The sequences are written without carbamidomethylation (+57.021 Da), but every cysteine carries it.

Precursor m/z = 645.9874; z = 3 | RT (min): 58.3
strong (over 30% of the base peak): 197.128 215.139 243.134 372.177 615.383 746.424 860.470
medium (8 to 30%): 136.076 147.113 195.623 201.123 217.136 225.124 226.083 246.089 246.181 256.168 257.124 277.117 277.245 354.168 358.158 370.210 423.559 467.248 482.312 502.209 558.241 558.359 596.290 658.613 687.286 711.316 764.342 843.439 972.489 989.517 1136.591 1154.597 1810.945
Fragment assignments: 147.113 = y(1); 246.181 = y(2); 558.359 = y(5); 615.383 = y(6); 746.424 = y(7); 860.470 = y(8); 989.517 = y(9); 1136.591 = y(10); 243.134 = b(2); 372.177 = b(3); 843.439 = y(8)-NH3; 972.489 = y(9)-NH3; 225.124 = b(2)-H2O; 354.168 = b(3)-H2O; 467.248 = b(4)-H2O; 596.290 = b(5)-H2O; 711.316 = b(6)-H2O; 215.139 = a(2); 246.089 = int NM; 257.124 = int GAQ; 277.117 = int FE; 358.158 = int LED; 370.210 = int GAQI
Top candidate: EIELEDAFENMGAQIVK, probability 50%; else EIELEDAFENMGAQLVK, probability 50%
Neutral mass: 1934.940 Da

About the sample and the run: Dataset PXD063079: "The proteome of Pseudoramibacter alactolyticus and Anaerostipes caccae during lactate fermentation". Species in the dataset: Anaerostipes caccae and Pseudoramibacter alactolyticus. Sample details: material: cells; time: mid-exponential phase. The proteins had been digested by trypsin. Fragmentation: HCD; instrument: Q Exactive.